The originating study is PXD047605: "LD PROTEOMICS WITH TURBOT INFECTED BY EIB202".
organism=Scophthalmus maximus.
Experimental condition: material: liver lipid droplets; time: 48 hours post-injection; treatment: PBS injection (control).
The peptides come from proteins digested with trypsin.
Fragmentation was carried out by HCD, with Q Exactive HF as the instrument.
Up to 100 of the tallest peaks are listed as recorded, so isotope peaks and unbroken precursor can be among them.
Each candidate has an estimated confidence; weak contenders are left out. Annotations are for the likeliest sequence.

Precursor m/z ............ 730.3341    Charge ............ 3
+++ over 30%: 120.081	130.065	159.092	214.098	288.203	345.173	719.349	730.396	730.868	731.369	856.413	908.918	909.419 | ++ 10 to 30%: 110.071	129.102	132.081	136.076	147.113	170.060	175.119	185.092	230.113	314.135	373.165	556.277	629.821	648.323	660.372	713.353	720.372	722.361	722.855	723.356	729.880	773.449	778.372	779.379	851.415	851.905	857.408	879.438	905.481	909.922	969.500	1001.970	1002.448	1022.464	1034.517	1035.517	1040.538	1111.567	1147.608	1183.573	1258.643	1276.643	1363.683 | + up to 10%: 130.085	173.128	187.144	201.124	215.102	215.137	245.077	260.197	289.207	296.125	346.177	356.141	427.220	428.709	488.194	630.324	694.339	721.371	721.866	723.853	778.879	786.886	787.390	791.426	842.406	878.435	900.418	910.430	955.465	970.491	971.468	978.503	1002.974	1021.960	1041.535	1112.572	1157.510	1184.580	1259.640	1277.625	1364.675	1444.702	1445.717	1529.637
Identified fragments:
mz,ion
175.119,y1+ +R
288.203,y2+ +L
648.323,y5+ +MND
719.349,y6+ +A
856.413,y7+ +H
428.709,y7++
969.500,y8+ +L
1040.538,y9+ +A
1111.567,y10+ +A
1258.643,y11+ +F
629.821,y11++
694.339,y12++ +E
1444.702,y13+ +G
722.855,y13++
786.886,y14++ +Q
851.415,y15++ +E
908.918,y16++ +D
1001.970,y17++ +W
373.165,b2+ +WW
488.194,b3+ +D
778.372,y14-NH3++
842.406,y15-H2O++
900.418,y16-NH3++
345.173,a2+
245.077,internal DE
110.071,imm H
120.081,imm F
159.092,imm W
289.207,y2+ iso1
346.177,a2+ iso1
630.324,y11++ iso1
723.356,y13++ iso1
723.853,y13++ iso2
778.879,y14-NH3++ iso1
779.379,y14-NH3++ iso2
787.390,y14++ iso1
857.408,y7+ iso1
909.419,y16++ iso1
909.922,y16++ iso2
910.430,y16++ iso3
1041.535,y9+ iso1
1112.572,y10+ iso1
1259.640,y11+ iso1
1445.717,y13+ iso1
Call: WWDEQGEFAALHAMNDLR [very high, 99%]
Chemical formula: C98H137N27O29S; Monoisotopic mass: 2187.9796 Da; Precursor mass error: +0.4 ppm; Backbone bonds with an ion: 15 of 17; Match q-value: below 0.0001; Source protein: Ubiquinone biosynthesis O-methyltransferase, mitochondrial (COQ3, A0A2U9AZJ2); Residues: 85-102; Measured neutral mass: 2187.980 Da; Order not shown by the fragments: M14-D16
Probably mixed in: PSELENAMESLIK (2+, m/z 730.87): y1+ 147.113, b2+ 185.092, y2+ 260.197, b3+ 314.135, b4+ 427.220, y8+ 905.481, y9+ 1034.517, y10+ 1147.608, y11+ 1276.643, y12+ 1363.683